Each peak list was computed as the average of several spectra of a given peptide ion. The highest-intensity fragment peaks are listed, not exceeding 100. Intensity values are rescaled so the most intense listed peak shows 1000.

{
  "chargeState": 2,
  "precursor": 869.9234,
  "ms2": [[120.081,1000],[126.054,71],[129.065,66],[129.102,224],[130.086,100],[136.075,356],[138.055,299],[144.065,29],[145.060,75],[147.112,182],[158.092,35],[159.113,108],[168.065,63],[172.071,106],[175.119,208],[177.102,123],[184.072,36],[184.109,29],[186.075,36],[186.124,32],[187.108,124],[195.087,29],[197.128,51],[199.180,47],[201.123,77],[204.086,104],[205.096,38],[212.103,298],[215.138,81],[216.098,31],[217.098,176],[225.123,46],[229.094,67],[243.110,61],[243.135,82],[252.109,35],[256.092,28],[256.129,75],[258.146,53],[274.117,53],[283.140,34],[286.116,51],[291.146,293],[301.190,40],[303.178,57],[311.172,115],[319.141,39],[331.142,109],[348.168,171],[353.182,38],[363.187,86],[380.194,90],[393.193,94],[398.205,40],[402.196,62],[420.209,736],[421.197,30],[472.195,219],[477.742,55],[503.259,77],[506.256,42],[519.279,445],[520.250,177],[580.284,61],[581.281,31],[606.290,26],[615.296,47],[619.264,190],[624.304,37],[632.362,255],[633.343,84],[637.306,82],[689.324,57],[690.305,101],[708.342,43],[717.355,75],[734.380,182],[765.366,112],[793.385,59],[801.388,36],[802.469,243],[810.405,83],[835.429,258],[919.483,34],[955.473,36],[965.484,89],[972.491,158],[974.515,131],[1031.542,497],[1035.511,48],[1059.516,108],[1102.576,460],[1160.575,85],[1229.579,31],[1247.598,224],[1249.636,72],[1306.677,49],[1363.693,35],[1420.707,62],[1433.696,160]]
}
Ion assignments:
mz,ion
147.112,y_1+ +K
363.187,y_3+ +SE
420.209,y_4+ +G
519.279,y_5+ +V
632.362,y_6+ +L
802.469,y_8+ +GL
974.515,y_10+ +GD
1031.542,y_11+ +G
1102.576,y_12+ +A
1249.636,y_13+ +F
1306.677,y_14+ +G
1363.693,y_15+ +G
1420.707,y_16+ +G
172.071,b_3+ +GGG
319.141,b_4+ +F
129.102,y_1-H2O+
130.086,y_1-NH3+
258.146,y_2-H2O+
402.196,y_4-H2O+
472.195,b_7-H2O+
619.264,b_8-H2O+
690.305,b_9-H2O+
291.146,a_4+
129.065,internal AG
145.060,internal GS
177.102,internal GF-CO
205.096,internal GF
120.081,immonium F
Candidate: GGGFGGGFAGGDGLLVGSEK [99%]
Modifications: none; Formula: C76H115N21O26; Cleavages seen: 14 of 19; Source protein: Keratin, type I cytoskeletal 14 (KRT14, P02533)

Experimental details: Sample from Homo sapiens. Fragmentation mode: HCD.